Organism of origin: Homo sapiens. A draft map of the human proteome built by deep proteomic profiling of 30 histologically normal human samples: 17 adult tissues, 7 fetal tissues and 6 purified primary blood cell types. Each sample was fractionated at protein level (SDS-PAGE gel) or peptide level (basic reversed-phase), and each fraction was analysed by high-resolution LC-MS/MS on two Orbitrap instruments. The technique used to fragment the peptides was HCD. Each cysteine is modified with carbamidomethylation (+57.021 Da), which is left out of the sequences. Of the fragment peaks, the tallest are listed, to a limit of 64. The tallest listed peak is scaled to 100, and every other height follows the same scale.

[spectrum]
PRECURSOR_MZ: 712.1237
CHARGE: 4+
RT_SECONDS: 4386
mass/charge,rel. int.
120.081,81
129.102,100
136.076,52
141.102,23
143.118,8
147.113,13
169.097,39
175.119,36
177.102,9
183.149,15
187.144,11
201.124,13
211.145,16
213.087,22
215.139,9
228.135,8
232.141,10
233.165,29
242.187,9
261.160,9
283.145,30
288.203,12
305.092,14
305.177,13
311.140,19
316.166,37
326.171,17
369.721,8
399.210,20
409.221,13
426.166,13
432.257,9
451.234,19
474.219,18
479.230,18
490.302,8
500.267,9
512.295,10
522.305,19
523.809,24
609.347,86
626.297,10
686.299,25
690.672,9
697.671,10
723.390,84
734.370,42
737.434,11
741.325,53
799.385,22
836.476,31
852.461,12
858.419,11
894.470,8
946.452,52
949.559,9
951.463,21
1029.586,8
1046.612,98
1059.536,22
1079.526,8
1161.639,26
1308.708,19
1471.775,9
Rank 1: FIKTEDPDLPAFYFDPLINPISHR, 99%
Molecular formula: C135H197N31O37; Precursor error: +6.0 ppm; From protein: Pre-mRNA-processing-splicing factor 8 (PRPF8, Q6P2Q9); Position in protein: 339-362; Organism: Homo sapiens; Stretches of unproven order: F1-I2, K3-T4, E5-D6, P7-D8, P10-F12, S22-H23
Assigned peaks: 1046.612 [y9]; 609.347 [y5]; 723.390 [y6]; 120.081 [imm. F]; 741.325 [int(PAFYFD)]; 136.076 [imm. Y]; 946.452 [b8]; 734.370 [b6]; 169.097 [int(PA)]; 316.166 [int(PAF)]; 175.119 [y1]; 836.476 [y7]; 283.145 [int(FY-CO)]; 233.165 [a2]; 1161.639 [y10]; 523.809 [y9²⁺]; 141.102 [int(PA-CO)]; 1059.536 [b9]; 213.087 [int(DP)]; 399.210 [y3]; 311.140 [int(FY)]; 1308.708 [y11]; 474.219 [int(KTED)]; 479.230 [int(PAFY)]; 326.171 [int(PDL)]; 211.145 [int(LP)]; 183.149 [int(LP-CO)]; 305.177 [y5²⁺]; 201.124 [int(IS)]; 426.166 [int(YFD)]; 626.297 [int(PAFYF)]; 512.295 [y4]; 261.160 [b2]; 949.559 [y8]; 1471.775 [y12]; 242.187 [int(IK)]; 1029.586 [y9-NH3]; 228.135 [int(IN)]; 490.302 [b4]